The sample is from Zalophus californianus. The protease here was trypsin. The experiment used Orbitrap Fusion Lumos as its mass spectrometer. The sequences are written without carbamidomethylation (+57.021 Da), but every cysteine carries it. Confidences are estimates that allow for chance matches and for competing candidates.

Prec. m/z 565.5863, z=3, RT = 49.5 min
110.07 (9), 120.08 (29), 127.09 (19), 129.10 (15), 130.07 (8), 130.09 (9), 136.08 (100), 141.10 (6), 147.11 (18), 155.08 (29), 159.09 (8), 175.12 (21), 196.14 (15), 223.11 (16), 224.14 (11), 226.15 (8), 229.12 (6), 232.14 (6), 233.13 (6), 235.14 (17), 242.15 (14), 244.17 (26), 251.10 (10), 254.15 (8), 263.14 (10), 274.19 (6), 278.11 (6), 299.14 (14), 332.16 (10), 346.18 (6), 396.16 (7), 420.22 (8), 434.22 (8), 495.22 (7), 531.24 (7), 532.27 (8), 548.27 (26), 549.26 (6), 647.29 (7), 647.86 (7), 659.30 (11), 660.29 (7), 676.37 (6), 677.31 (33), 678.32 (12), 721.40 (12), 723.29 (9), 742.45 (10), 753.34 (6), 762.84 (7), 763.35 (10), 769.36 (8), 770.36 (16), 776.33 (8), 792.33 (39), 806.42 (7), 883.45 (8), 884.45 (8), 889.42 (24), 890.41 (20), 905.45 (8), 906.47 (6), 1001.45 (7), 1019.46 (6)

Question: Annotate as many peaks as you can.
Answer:
- y1 +R, 175.12
- y2 +V, 274.19
- y3 +C, 434.22
- y4 +N, 548.27
- y5 +E, 677.31
- y6 +D, 792.33
- y8 +NL, 1019.46
- b2 +VY, 263.14
- y8-H2O, 1001.45
- b3-H2O, 332.16
- b4-H2O, 495.22
- a2, 235.14
- Imm-Y, 136.08

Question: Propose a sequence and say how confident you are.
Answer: VYSYYNLDENCVR
ID confidence: secure, 99%

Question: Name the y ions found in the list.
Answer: y1, y2, y3, y4, y5, y6 and y8.

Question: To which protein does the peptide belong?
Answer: Complement C3 (C3, A0A6J2C6Z1), residues 1478 to 1490.

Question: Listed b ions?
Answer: b2.